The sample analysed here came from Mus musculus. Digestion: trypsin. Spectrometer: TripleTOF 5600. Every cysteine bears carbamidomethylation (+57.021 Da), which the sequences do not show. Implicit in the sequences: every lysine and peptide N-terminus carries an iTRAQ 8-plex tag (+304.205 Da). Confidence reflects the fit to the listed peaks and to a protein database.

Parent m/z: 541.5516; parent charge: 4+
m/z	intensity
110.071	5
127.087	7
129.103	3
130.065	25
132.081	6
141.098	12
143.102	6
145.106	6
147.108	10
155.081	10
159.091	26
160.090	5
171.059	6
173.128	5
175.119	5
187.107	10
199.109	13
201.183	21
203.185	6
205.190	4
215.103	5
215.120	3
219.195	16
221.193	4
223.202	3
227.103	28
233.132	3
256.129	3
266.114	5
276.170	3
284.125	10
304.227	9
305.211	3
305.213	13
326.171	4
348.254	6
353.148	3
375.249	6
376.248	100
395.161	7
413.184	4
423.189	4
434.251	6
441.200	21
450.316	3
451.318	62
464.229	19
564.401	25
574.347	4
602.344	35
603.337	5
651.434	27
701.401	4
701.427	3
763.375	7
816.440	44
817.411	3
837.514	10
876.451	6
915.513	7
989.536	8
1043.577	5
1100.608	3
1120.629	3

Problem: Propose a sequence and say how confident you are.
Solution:
* APEVDVQGPEWSLK, 0.99

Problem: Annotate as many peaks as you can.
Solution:
451.318	y1
564.401	y2
651.434	y3
837.514	y4
1120.629	y7
376.248	b1
602.344	b3
816.440	b5
915.513	b6
1043.577	b7
348.254	a1
574.347	a3
127.087	int. GP-CO
155.081	int. GP
187.107	int. VD-CO
199.109	int. PE-CO
215.103	int. VD
227.103	int. PE
266.114	int. GPE-H2O
284.125	int. GPE
326.171	int. PEV
413.184	int. PEW
441.200	int. PEVD
159.091	immonium W
305.213	whole tag